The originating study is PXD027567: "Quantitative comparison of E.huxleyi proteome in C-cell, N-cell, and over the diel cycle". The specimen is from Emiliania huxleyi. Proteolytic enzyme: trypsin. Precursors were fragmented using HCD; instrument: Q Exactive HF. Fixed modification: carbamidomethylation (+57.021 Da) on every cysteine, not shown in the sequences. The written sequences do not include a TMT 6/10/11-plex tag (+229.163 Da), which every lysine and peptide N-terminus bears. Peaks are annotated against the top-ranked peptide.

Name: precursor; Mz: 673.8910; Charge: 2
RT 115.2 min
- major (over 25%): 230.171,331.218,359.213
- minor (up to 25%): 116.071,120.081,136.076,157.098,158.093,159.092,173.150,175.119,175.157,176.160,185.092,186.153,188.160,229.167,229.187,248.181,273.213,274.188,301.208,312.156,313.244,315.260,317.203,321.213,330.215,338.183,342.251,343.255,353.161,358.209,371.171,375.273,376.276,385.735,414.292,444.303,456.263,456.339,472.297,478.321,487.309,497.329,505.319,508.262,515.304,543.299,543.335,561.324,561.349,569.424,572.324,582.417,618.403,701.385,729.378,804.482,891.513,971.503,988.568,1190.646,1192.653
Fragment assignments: 230.171 whole tag; 359.213 b1; 331.218 a1; 376.276 y1; 988.568 y6; 505.319 y2; 159.092 Imm-W; 618.403 y3; 729.378 b4; 353.161 internal-PSW-H2O; 543.299 b3; 371.171 internal-PSW; 701.385 a4; 891.513 y5; 456.263 b2; 487.309 y2-H2O; 804.482 y4; 515.304 a3; 971.503 b6
Shortlist:
- EPSWIEK - very high
Calculated monoisotopic mass: 1345.7647 Da | Explained intensity: 61% | Bond coverage: 6 of 6 | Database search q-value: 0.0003 | Protein match: Uncharacterized protein (EMIHUDRAFT_471657, R1FB14) | Location: 135-141 | Measured neutral mass: 1345.767 Da